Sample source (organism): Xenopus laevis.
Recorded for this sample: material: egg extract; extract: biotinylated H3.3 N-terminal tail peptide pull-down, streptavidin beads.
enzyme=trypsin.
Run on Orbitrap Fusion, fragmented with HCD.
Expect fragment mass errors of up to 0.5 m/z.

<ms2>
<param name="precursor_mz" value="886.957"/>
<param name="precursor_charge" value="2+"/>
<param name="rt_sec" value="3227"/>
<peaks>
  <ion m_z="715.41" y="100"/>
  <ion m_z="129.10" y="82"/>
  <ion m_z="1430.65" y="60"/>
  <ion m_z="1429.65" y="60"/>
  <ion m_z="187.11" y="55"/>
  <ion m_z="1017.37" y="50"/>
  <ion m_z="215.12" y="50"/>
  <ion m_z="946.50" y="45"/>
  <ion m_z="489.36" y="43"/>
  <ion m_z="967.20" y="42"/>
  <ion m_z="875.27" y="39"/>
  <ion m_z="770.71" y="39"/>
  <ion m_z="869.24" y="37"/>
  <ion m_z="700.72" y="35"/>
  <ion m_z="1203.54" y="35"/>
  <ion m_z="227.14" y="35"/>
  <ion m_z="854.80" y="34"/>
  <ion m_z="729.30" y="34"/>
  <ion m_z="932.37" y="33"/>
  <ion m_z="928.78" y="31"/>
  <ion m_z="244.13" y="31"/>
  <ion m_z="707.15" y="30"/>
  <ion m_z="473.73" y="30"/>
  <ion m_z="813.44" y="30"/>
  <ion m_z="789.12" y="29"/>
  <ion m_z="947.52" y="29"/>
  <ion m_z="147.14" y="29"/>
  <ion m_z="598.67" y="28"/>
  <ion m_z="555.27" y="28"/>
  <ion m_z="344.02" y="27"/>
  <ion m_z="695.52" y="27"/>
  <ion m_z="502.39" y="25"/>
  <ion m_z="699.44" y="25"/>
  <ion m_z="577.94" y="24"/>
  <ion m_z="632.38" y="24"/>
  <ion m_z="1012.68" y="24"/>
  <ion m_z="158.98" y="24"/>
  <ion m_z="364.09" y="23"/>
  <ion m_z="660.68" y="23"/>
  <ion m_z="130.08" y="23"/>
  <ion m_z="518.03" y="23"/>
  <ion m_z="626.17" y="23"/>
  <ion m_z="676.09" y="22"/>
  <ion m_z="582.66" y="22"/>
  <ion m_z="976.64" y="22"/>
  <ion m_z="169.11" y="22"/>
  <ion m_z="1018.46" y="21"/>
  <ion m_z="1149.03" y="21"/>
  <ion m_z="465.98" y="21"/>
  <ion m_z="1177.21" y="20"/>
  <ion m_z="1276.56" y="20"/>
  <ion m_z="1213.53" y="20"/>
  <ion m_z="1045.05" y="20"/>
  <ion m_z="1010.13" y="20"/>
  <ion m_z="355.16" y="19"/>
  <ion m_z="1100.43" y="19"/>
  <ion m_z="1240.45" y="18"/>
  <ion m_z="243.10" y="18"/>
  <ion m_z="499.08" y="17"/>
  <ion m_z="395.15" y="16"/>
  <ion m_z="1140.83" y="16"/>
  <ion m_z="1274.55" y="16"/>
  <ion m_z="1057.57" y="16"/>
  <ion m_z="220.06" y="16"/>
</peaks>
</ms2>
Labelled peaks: 147.14 (y1 +K); 632.38 (y5); 875.27 (y8 +AAT); 946.50 (y9 +A); 473.73 (y9(2+)); 1017.37 (y10 +A); 1203.54 (y11 +W); 1429.65 (y13 +PE); 715.41 (y13(2+)); 215.12 (b2 +TL); 344.02 (b3 +E); 129.10 (y1-H2O); 187.11 (a2); 158.98 (immonium W); 947.52 (y9 M+1); 1018.46 (y10 M+1); 1430.65 (y13 M+1)
Rank 1: TLEPEWAAAATEVKEK
Conf.: very strong
Other candidates: none
Elemental formula: C79H125N19O27; Share of listed intensity explained: 39%; Source protein: Protein disulfide-isomerase A6 (pdia6.S, Q7ZWN2); Location: 197-212; Observed mass: 1771.899 Da